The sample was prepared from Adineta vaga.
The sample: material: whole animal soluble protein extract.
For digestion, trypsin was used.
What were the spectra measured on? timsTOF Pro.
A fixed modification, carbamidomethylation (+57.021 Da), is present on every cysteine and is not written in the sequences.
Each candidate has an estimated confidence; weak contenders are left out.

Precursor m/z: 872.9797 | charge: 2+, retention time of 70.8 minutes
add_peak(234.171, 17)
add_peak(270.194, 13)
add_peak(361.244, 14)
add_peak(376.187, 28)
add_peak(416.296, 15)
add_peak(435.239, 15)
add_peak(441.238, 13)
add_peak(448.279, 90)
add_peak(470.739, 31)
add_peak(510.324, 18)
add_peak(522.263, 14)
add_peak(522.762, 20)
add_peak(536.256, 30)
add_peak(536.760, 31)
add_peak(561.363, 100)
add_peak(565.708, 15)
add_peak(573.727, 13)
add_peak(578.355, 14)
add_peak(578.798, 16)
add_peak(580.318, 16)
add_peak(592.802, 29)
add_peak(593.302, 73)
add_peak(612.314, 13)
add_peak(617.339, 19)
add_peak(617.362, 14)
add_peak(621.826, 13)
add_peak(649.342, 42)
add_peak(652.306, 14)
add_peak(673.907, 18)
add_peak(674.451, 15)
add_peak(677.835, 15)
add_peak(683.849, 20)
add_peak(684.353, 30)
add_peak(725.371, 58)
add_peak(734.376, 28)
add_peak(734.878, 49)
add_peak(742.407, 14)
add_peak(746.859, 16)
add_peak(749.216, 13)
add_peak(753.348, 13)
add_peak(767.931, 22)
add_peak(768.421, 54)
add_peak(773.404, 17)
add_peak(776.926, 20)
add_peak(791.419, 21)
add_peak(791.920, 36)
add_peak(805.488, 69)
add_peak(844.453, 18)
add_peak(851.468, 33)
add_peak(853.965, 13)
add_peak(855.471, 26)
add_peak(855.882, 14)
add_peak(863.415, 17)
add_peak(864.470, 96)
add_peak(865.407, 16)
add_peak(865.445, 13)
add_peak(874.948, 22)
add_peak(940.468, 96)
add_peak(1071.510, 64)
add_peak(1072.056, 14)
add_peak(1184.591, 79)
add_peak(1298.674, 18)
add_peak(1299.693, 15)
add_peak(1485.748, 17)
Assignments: 361.244 is y3 +TIK | 448.279 is y4 +S | 561.363 is y5 +I | 674.451 is y6 +I | 805.488 is y7 +M | 270.194 is b2 +RL | 768.421 is b7 | 940.468 is b9 +GD | 470.739 is b9^2 | 1071.510 is b10 +M | 536.256 is b10^2 | 1184.591 is b11 +I | 592.802 is b11^2 | 649.342 is b12^2 +I | 1485.748 is b14 +ST | 683.849 is b13-H2O^2 | 684.353 is b13-NH3^2 | 734.376 is b14-H2O^2 | 734.878 is b14-NH3^2 | 791.419 is b15-NH3^2 | 864.470 is precursor-NH3^2 | 536.760 is b10^2 M+1 | 791.920 is b15-NH3^2 M+1
Putative IDs:
* RLPAACVGDMIISTIK | confident, 99%
Modified residues: only the fixed ones
Monoisotopic mass: 1743.9375 Da
Precursor error: +4.2 ppm
Share of listed intensity explained: 57%
Bonds covered: 8 of 15
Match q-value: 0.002
Measured neutral mass: 1743.945 Da
Residues the ladder does not order: R1-L2, P3-V7, G8-D9, I15-K16